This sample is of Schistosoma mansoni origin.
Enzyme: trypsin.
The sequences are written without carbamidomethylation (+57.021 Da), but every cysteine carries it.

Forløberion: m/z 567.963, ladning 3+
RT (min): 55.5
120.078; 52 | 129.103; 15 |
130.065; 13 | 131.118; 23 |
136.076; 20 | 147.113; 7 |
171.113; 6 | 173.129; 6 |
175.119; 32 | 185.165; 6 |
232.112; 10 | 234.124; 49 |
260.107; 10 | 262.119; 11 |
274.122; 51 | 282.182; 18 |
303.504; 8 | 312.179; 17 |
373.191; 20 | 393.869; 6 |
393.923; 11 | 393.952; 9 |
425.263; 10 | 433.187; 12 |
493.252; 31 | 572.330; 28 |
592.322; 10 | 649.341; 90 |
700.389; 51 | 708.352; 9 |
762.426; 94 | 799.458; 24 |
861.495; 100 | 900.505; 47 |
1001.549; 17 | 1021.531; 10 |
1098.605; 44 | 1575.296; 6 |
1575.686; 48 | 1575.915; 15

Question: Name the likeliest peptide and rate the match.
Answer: NFLDNPTTVQFIHR [confident, 99%]

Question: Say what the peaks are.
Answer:
F immonium 120.08
y1+ 175.12
a2+ 234.12
b2+ 262.12
y2+ 312.18
y3+ 425.26
y4+ 572.33
y5+ 700.39
y6+ 799.46
y7+ 900.51
y8+ 1001.55
y9+ 1098.61

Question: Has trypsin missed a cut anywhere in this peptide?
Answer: No, none.